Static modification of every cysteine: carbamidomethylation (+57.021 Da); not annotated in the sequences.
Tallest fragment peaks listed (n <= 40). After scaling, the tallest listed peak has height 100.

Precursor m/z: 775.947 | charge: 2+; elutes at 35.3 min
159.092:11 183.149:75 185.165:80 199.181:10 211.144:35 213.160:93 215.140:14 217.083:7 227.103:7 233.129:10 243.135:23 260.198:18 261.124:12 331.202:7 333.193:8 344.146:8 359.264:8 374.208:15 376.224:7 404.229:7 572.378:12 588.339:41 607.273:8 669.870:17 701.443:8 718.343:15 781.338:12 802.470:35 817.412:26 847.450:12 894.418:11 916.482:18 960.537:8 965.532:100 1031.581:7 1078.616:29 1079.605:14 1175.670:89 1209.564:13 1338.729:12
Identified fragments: 965.532 (y8); 213.160 (b2); 1175.670 (y10); 185.165 (a2); 183.149 (internal-PI-28); 588.339 (y10^2); 802.470 (y7); 211.144 (internal-PI); 1078.616 (y9); 260.198 (y2); 669.870 (y11^2); 374.208 (internal-LYP); 718.343 (internal-PIYTEN); 261.124 (internal-YP); 572.378 (y5); 1338.729 (y11); 233.129 (internal-YP-28); 359.264 (y3); 376.224 (b3)
Candidate sequences:
* VLYPIYTENVVLK (prob. 99%)
PTMs: none; Elemental formula: C75H119N15O20; Calculated monoisotopic mass: 1549.8756 Da; Intensity explained: 75%; Backbone bonds with an ion: 8 of 12; Observed mass: 1549.879 Da

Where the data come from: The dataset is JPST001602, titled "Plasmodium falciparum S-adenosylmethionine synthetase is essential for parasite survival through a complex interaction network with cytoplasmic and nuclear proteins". Conditions of this sample: organism: Plasmodium falciparum; strain: NF54; extract: streptavidin pull-down of biotinylated proteins; method: nanoLC-MS/MS Orbitrap Exploris 480 DDA positive mode. Proteolytic enzyme: trypsin. The fragmentation method was HCD.